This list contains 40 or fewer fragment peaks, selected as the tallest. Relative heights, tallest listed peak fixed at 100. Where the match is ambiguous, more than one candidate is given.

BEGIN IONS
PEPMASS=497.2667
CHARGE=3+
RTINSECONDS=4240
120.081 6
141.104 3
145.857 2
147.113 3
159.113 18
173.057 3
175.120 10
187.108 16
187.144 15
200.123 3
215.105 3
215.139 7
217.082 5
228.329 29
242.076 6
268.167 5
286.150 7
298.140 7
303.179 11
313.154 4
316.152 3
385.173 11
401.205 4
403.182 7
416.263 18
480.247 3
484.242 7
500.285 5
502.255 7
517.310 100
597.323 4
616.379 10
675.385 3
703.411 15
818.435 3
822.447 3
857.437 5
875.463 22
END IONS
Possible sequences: {"VSVDTIGDSVTLQR": "99%"}
Modifications: none; Calculated mass: 1488.7784 Da; Precursor error: -0.1 ppm; Share of listed intensity explained: 80%; Protein's organism: Kingella kingae; Observed mass: 1488.778 Da; Order not shown by the fragments: V1-S2, V3-D4
Fragment matches: 159.113 = a2, 173.057 = internal-GD, 175.120 = y1, 187.108 = b2, 187.144 = internal-TI-CO, 200.123 = y3-NH3^2, 215.105 = internal-VD, 215.139 = internal-TI, 217.082 = internal-DT, 268.167 = b3-H2O, 286.150 = y2-NH3, 298.140 = internal-VDT-H2O, 303.179 = y2, 316.152 = internal-VDT, 401.205 = b4, 403.182 = internal-SVDT, 416.263 = y3, 484.242 = b5-H2O, 500.285 = y4-NH3, 502.255 = b5, 517.310 = y4, 597.323 = b6-H2O, 616.379 = y5, 703.411 = y6, 818.435 = y7, 875.463 = y8

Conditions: The sample was obtained from Kingella kingae PYKK081. Recorded for this sample: strain: KK03; genotype: wild type; material: purified type IV pili; medium: chocolate agar. Digestion protease: trypsin. Spectrometer: Orbitrap Exploris 480.